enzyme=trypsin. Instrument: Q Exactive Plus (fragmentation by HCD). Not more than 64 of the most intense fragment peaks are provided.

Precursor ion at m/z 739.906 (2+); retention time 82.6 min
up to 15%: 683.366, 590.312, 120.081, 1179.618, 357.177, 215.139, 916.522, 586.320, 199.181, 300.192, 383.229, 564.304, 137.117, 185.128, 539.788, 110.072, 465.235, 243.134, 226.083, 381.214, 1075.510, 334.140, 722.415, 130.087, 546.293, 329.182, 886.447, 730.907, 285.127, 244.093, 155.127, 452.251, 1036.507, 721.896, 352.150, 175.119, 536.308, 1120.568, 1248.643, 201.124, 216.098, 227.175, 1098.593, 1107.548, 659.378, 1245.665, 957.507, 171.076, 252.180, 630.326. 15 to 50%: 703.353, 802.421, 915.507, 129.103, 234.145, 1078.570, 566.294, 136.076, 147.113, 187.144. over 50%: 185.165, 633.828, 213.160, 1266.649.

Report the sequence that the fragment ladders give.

The 2+ precursor at m/z 739.906 corresponds to a neutral mass of 1477.797 Da.

y series, read from the C-terminus, beginning at water plus a proton (19.018):
y1 147.113: +128.095 = K
y2 234.145: +87.032 = S
y3 381.214: +147.069 = F
y4 452.251: +71.037 = A
y5 566.294: +114.043 = N
y6 703.353: +137.059 = H
y7 802.421: +99.068 = V
y8 915.507: +113.086 = L/I
y9 1078.570: +163.063 = Y
y10 1179.618: +101.048 = T
y11 1266.649: +87.031 = S
From the last y ion to the intact peptide (MH+): 212.16 = maybe L/I + V; order not shown

Series: b; read from: N-terminus; start: a proton (1.007):
b2 213.160: +212.153 = maybe L/I + V; order not shown
b3 300.192: +87.032 = S
b5 564.304: +264.112 = maybe T + Y; order not shown
b? 1098.593: +534.289 = unidentified residues
b? 1245.665: +147.072 = F
Beyond the last b ion, up to the whole peptide (MH+, less water): 215.13 = maybe K + S; order not shown

Partial sequence: {212.153}STYLVHNAFSK. Leu and Ile weigh the same, so both are written L.

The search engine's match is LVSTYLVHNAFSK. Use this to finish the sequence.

212.153: LV, 212.152 by calculation
Calculated mass 1477.793 Da; observed 1477.797 Da.

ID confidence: high, 99%
Ion assignments:
| m/z | ion |
|---|---|
| 185.165 | a2 |
| 633.828 | y11++ |
| 213.160 | b2 |
| 1266.649 | y11 |
| 703.353 | y6 |
| 802.421 | y7 |
| 915.507 | y8 |
| 129.103 | y1-H2O |
| 234.145 | y2 |
| 1078.570 | y9 |
| 566.294 | y5 |
| 136.076 | imm(Y) |
| 147.113 | y1 |
| 683.366 | y12++ |
| 590.312 | y10++ |
| 120.081 | imm(F) |
| 1179.618 | y10 |
| 300.192 | b3 |
| 383.229 | b4-H2O |
| 564.304 | b5 |
| 539.788 | y9++ |
| 110.072 | imm(H) |
| 465.235 | STYL internal |
| 381.214 | y3 |
| 334.140 | STY-H2O internal |
| 130.087 | y1-NH3 |
| 546.293 | b5-H2O |
| 452.251 | y4 |
| 352.150 | STY internal |
| 536.308 | a5 |
| 1248.643 | y11-H2O |
| 1098.593 | b10 |
| 659.378 | b6-H2O |
| 1245.665 | b11 |